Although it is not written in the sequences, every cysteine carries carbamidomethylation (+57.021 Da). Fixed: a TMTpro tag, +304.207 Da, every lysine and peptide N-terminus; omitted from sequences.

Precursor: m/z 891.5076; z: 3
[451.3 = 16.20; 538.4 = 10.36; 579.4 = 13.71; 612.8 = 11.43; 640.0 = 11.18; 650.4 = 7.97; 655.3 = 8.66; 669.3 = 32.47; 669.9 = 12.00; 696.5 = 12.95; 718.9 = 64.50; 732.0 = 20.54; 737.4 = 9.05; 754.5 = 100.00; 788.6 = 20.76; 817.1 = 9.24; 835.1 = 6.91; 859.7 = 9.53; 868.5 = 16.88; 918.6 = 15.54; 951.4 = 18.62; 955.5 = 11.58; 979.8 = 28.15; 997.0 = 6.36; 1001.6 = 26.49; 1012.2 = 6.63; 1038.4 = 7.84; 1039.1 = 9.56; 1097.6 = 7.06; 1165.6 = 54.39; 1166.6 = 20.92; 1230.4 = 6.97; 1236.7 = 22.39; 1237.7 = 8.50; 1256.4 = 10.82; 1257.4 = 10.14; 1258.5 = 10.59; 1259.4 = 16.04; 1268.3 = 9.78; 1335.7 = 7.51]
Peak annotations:
y8: 868.5
y9: 955.5
y11: 1165.6
y12: 1236.7
y13: 1335.7
b1: 737.4
b5^2: 612.8
b6^2: 669.3
b7^2: 718.9
b8^2: 754.5
b10^2: 859.7
b12^2: 951.4
y11+i: 1166.6
y12+i: 1237.7
First choice: KDEWGLVAPISPGPLTPMR (prob. 99%)
Elemental formula: C110[13C]14H200N26[15N]4O32S | Calculated mass: 2671.5017 Da | Error: -0.3 ppm | Matched intensity: 55% | Bond coverage: 8 of 18 | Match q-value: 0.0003 | Precursor neutral mass: 2671.501 Da

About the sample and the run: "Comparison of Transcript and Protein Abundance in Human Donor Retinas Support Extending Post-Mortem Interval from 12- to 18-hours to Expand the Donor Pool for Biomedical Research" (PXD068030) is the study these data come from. This one is from Homo sapiens. Sample details: material: retina (macular punch inferior to fovea); mixed in multiplex: post-mortem interval 12 h and 18 h, 7 donors; fraction: high pH fraction 32% acetonitrile. The digestion used trypsin. The mass spectrometer used was Orbitrap Eclipse, with CID as the fragmentation method. Fragment m/z values are accurate only to about 0.5.